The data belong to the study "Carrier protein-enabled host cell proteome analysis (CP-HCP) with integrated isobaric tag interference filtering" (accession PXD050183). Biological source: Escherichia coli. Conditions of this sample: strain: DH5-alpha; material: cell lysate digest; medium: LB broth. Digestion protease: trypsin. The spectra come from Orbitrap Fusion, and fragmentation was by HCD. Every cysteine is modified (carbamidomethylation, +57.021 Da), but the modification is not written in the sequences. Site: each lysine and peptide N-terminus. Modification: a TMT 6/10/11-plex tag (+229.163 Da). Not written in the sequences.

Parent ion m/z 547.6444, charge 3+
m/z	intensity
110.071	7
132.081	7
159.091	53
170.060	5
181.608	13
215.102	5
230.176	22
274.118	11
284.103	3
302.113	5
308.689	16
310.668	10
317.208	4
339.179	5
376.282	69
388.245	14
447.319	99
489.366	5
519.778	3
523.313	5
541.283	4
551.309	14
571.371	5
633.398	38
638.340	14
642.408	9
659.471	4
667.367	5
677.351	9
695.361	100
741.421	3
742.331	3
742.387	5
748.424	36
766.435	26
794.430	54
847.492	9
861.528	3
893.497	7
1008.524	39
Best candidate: SAYSGVVDWAK, probability 99%
Monoisotopic mass: 1639.8976 Da
Precursor error: +8.4 ppm
Intensity explained: 82%
Cleavages seen: 10 of 10
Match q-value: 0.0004
Organism: Escherichia coli
Observed mass: 1639.911 Da
Cleavage: one end was not made by the enzyme
Peaks accounted for: b5 at 695.361, y2 at 447.319, y1 at 376.282, b6 at 794.430, imm. W at 159.091, b8 at 1008.524, y3 at 633.398, y4 at 748.424, a6 at 766.435, y3-NH3 2+ at 308.689, b4 at 638.340, b2 at 388.245, b3 at 551.309, y5 at 847.492, b5-H2O at 677.351, b7 at 893.497, a5 at 667.367, a3 at 523.313, int. VD at 215.102, b1 at 317.208